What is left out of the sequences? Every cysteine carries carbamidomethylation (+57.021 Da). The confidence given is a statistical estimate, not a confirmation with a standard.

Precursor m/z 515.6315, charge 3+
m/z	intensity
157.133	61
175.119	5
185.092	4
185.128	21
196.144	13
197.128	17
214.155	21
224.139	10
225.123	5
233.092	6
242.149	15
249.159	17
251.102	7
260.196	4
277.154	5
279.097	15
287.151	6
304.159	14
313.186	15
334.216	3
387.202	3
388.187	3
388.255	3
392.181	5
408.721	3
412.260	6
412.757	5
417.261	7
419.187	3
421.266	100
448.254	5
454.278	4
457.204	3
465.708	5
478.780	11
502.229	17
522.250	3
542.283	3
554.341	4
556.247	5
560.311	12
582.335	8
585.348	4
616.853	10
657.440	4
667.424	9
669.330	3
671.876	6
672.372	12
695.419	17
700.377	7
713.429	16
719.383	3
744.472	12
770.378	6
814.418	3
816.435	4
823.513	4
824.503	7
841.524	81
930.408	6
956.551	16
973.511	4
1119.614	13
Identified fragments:
y2 +LK: 260.196
y4 +GA: 388.255
y6 +LR: 657.440
y7 +S: 744.472
y8 +P: 841.524
y8++: 421.266
y9 +D: 956.551
y9++: 478.780
y10 +Y: 1119.614
y10++: 560.311
y11++ +L: 616.853
b2 +AL: 185.128
b3 +Q: 313.186
y8-H2O: 823.513
y8-NH3: 824.503
y8-H2O++: 412.260
y8-NH3++: 412.757
y12-H2O++: 671.876
y12-NH3++: 672.372
a2: 157.133
internal PS: 185.092
internal LQ-CO: 214.155
internal LQ: 242.149
internal LY-CO: 249.159
internal YD-CO: 251.102
internal LY: 277.154
internal YD: 279.097
internal LYD: 392.181
internal PSLR: 454.278
internal PSLRGA: 582.335
Candidates, best first:
1) ALQLYDPSLRGALK	confident
Modified residues: none
Elemental formula: C70H117N19O20
Share of listed intensity explained: 69%
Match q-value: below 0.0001
Measured neutral mass: 1543.873 Da
Residues whose order the peaks leave open: A1-L2, L9-R10, G11-A12, L13-K14

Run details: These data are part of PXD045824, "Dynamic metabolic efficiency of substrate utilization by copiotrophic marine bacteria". The study covers Alteromonas macleodii and Ruegeria pomeroyi DSS-3. Recorded for this sample: strain: DSS-3; material: cells; medium: glucose + acetate. The peptides come from proteins digested with trypsin. The mass spectrometer was Orbitrap Fusion.